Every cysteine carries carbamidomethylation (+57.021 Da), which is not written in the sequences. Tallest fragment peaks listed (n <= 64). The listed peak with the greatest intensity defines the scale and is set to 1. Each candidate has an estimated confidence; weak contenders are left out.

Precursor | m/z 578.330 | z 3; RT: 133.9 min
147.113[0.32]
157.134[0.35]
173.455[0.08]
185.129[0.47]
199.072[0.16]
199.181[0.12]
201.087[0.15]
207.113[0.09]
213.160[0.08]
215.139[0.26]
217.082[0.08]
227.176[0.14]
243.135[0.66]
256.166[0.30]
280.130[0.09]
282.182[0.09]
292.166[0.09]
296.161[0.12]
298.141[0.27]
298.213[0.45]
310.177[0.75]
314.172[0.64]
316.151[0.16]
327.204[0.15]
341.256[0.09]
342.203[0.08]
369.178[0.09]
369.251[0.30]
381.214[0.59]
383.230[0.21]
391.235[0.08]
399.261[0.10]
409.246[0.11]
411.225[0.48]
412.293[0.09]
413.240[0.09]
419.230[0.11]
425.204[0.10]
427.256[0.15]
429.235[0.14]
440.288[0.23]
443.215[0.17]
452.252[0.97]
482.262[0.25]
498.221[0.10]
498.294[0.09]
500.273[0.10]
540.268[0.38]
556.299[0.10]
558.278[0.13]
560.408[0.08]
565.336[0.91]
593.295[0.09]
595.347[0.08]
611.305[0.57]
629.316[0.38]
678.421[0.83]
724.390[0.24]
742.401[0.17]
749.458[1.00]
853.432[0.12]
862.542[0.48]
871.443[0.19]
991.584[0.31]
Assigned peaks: {"y(1)": 147.113, "y(2)": 310.177, "y(3)": 381.214, "y(4)": 452.252, "y(5)": 565.336, "y(6)": 678.421, "y(7)": 749.458, "y(8)": 862.542, "y(9)": 991.584, "b(2)": 217.082, "b(3)": 316.151, "b(4)": 429.235, "b(5)": 558.278, "b(6)": 629.316, "b(7)": 742.401, "b(8)": 871.443, "y(2)-H2O": 292.166, "b(2)-H2O": 199.072, "b(3)-H2O": 298.141, "b(4)-H2O": 411.225, "b(5)-H2O": 540.268, "b(6)-H2O": 611.305, "b(7)-H2O": 724.390, "b(8)-H2O": 853.432, "int. AI-CO": 157.134, "int. AI": 185.129, "int. LL-CO": 199.181, "int. EA": 201.087, "int. VL": 213.160, "int. LE-CO": 215.139, "int. LL": 227.176, "int. LE": 243.135, "int. LAA": 256.166, "int. LEA-H2O": 296.161, "int. LAL": 298.213, "int. LEA": 314.172, "int. VLE": 342.203, "int. ALLA": 369.251, "int. VLEA": 413.240, "int. LAAY": 419.230, "int. LEAI": 427.256, "int. EAIE": 443.215}
Likeliest peptide: ESVLEAIELALLAAYK, probability 0.99
Theoretical neutral mass: 1731.9659 Da; Backbone bonds with an ion: 14 of 15; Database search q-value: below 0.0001; Organism: Fusobacterium nucleatum; Measured neutral mass: 1731.968 Da; Residues whose order the peaks leave open: E1-S2

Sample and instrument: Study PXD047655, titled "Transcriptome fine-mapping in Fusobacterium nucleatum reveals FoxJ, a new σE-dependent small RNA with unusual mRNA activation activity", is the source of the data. Material from Fusobacterium nucleatum subsp. nucleatum ATCC 23726 was analysed. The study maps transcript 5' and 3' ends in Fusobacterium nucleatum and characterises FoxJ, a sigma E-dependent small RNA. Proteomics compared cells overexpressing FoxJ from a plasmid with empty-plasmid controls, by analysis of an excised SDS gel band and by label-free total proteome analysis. Experimental condition: strain: ATCC 23726; material: cells; genome: NZ_CP028109.1. enzyme=trypsin. Recorded with HCD fragmentation (instrument: Orbitrap Fusion).